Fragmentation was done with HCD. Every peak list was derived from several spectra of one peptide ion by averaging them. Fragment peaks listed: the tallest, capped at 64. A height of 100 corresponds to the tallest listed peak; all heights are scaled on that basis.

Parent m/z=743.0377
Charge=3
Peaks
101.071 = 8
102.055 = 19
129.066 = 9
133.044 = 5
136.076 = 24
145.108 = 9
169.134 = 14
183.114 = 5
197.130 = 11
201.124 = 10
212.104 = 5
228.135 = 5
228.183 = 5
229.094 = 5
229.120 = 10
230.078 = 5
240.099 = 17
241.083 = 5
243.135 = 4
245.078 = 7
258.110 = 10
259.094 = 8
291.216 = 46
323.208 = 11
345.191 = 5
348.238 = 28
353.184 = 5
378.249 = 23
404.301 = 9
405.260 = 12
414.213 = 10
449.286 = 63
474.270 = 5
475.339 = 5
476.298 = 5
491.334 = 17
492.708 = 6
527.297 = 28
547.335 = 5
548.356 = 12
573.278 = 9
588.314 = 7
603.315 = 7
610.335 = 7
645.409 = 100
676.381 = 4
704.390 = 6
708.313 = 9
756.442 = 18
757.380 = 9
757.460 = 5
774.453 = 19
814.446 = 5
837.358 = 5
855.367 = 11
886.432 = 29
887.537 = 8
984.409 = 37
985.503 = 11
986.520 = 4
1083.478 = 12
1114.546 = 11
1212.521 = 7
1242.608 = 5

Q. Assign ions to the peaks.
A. 645.409 = y5+, 449.286 = y3+, 291.216 = y1+, 984.409 = b7+, 886.432 = b7-H3PO4+, 348.238 = y2+, 527.297 = b4-H3PO4+, 102.055 = immonium E, 774.453 = y6+, 756.442 = y6-H2O+, 240.099 = internal EQ-H2O, 169.134 = internal PV-CO, 1083.478 = b8+, 548.356 = y4+, 197.130 = internal PV, 985.503 = b8-H3PO4+, 855.367 = b6+, 323.208 = y5++, 1114.546 = b9-H3PO4+, 201.124 = internal VT, 414.213 = b3-H3PO4+, 229.120 = internal EV, 258.110 = internal EQ, 145.108 = cleaved tag, 708.313 = b5-H2O+, 887.537 = y7+, 101.071 = immonium Q, 259.094 = internal EE, 1212.521 = b9+, 1242.608 = b10-H3PO4+, 241.083 = internal EE-H2O, 183.114 = internal VT-H2O, 345.191 = b2+, 837.358 = b6-H2O+, 986.520 = b8-H3PO4+ isotope, 243.135 = internal IE

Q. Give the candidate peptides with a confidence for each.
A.
- [+144.1021]-EAS[+79.9663]ITEEVEQIEPVTGK[+144.1021] | 0.98

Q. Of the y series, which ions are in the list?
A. y1, y2, y3, y4, y5, y6 and y7.